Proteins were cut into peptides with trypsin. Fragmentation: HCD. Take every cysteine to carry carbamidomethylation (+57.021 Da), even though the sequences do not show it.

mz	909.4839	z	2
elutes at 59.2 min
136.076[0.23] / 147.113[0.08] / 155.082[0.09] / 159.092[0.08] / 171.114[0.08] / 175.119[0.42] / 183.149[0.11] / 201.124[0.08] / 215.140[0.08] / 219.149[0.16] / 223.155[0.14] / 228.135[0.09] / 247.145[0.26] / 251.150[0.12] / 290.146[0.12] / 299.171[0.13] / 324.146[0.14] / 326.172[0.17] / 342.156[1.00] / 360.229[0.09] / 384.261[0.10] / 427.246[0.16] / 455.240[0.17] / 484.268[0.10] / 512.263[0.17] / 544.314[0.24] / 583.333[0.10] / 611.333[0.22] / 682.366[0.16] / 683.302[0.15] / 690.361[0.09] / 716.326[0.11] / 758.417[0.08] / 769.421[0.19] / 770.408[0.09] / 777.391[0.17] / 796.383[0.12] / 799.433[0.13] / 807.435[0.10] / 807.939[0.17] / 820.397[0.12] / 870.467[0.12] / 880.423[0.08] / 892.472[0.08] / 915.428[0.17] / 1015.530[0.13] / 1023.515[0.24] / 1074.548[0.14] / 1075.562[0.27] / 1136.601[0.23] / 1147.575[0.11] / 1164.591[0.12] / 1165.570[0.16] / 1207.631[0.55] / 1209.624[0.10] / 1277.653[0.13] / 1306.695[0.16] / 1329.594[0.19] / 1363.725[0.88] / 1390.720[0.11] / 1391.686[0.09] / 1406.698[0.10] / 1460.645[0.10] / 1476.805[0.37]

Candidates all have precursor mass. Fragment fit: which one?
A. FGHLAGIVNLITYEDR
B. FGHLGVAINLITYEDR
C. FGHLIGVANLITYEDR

FGHLGVAINLITYEDR, candidate B.

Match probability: 99%
Fragment matches:
- 136.076: imm. Y
- 171.114: internal LG
- 175.119: y1
- 215.140: internal IT
- 223.155: internal HL-CO
- 228.135: internal IN
- 251.150: internal HL
- 290.146: y2
- 299.171: internal AIN
- 324.146: b3-H2O
- 342.156: b3
- 427.246: a4
- 455.240: b4
- 484.268: a5
- 512.263: b5
- 583.333: a6
- 611.333: b6
- 682.366: b7
- 683.302: y5
- 796.383: y6
- 807.435: y14^2
- 807.939: y14^2 M+1
- 892.472: b9-NH3
- 1023.515: y8
- 1136.601: y9
- 1207.631: y10
- 1306.695: y11
- 1363.725: y12
- 1476.805: y13
Apparently also in the isolation window: VFLMGEEVAQYDGAYK (2+), giving y1 147.113, b2 247.145, b3 360.229, y6 716.326, y8 915.428, y12 1329.594, y13 1460.645